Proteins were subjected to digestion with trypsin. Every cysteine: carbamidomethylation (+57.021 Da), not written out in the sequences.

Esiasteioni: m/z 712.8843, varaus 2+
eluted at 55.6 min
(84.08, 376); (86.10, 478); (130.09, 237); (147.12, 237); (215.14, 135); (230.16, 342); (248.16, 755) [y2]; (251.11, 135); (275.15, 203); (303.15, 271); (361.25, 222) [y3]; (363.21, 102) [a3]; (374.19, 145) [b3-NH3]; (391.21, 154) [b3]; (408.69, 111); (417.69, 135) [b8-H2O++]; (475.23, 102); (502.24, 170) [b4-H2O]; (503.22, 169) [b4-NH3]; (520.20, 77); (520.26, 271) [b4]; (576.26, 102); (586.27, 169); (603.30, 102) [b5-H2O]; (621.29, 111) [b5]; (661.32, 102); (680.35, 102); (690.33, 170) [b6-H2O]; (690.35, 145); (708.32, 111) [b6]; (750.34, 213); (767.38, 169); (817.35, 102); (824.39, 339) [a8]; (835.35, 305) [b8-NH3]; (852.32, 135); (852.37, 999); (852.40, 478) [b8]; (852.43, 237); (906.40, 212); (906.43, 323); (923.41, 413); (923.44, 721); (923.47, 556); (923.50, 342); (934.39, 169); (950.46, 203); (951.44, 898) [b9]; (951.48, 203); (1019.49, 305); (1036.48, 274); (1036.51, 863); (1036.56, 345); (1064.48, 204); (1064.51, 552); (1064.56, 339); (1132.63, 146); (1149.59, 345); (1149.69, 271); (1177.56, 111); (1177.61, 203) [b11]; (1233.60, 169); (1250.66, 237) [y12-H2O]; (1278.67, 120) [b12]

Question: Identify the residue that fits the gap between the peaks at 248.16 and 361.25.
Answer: The two peaks differ by 113.09; this matches leucine or isoleucine (L/I), residue mass 113.08.

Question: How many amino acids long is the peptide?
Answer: Number of residues: 13.

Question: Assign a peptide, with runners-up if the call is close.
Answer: RYAETSSGVLLTK, 99%

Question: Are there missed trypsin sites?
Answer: The number of missed sites is 1: after R1.